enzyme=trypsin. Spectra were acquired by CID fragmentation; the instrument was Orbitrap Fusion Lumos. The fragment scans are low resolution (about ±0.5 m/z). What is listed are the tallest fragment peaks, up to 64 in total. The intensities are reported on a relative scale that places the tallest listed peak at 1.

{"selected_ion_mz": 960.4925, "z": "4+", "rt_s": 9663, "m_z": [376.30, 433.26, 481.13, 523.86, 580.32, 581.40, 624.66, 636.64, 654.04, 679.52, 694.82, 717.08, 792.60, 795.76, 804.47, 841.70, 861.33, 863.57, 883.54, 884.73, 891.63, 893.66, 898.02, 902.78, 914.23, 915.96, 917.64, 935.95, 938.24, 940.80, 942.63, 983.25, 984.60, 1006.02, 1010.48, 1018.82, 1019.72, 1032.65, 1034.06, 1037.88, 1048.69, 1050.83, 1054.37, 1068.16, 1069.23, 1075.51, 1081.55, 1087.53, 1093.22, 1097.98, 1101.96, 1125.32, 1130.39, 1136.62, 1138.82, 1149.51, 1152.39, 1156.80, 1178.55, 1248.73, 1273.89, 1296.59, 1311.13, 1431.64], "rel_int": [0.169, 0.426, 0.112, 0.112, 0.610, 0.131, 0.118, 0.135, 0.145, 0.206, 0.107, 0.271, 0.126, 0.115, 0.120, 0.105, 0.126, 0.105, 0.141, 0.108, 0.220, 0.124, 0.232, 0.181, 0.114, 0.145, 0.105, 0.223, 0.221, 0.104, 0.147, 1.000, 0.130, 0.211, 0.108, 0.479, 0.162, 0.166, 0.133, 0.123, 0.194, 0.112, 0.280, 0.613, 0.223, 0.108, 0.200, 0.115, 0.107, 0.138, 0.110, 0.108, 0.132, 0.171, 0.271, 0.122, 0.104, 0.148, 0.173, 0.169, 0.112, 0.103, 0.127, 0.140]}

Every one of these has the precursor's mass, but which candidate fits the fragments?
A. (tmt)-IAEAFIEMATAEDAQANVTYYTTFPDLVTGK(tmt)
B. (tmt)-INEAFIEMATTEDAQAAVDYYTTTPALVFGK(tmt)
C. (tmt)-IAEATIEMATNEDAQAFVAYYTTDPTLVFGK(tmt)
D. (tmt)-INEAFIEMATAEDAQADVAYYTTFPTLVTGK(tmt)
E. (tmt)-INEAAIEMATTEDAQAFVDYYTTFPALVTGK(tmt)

The peptide is (tmt)-INEAFIEMATTEDAQAAVDYYTTTPALVFGK(tmt) (B). Matched b and y ion counts: 6 for A, 16 for B, 9 for C, 6 for D and 10 for E.

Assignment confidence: high, 99%
Identified fragments: y1+ 376.30, y2+ 433.26, y3+ 580.32, y4+ 679.52, y5+ 792.60, y6+ 863.57, y14++ 902.78, y15++ 938.24, y17++ 1037.88, y22++ 1296.59, b5+ 804.47, b6+ 917.64, b9+ 1248.73, b16++ 983.25, b17++ 1018.82, b18++ 1068.16, y7-H2O+ 942.63, y3+ 13C 581.40